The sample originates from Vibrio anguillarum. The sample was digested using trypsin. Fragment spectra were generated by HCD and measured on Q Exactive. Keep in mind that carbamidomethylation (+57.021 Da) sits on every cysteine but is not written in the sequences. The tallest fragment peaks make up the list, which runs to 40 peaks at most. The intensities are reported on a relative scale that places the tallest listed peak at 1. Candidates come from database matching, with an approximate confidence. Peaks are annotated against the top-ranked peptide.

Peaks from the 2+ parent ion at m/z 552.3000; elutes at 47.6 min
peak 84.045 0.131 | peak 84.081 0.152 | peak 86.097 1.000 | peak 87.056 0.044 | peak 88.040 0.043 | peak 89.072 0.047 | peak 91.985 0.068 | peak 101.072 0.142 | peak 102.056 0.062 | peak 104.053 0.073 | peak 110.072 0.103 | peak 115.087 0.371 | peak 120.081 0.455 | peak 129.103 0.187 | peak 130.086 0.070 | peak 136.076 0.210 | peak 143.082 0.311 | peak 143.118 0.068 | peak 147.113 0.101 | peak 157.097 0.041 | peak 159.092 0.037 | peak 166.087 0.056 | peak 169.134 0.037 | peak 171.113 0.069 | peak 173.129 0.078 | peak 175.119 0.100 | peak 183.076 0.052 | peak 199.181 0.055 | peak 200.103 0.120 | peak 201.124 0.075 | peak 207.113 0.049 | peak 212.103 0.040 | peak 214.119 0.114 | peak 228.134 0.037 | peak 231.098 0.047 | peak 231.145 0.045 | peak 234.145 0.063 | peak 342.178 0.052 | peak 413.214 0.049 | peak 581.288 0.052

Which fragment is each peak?
147.11 [y1 +K]; 234.15 [y2 +S]; 143.08 [b1 +[+43.0058]-V]; 214.12 [b2 +A]; 342.18 [b3 +Q]; 413.21 [b4 +A]; 129.10 [y1-H2O]; 130.09 [y1-NH3]; 115.09 [a1]; 173.13 [int(LS-CO)]; 200.10 [int(AQ)]; 201.12 [int(LS)]; 84.05 [imm(Q-NH3)]; 84.08 [imm(K-NH3)]; 86.10 [imm(L/I)]; 101.07 [imm(Q)]; 104.05 [imm(M)]

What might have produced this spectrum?
[+43.0058]-VAQAAAAMLSK (prob. 90%)

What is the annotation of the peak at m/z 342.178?
Peak m/z 342.178 -> b3: the first 3 residues (VAQ), charge 1+.

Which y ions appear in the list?
y1 and y2.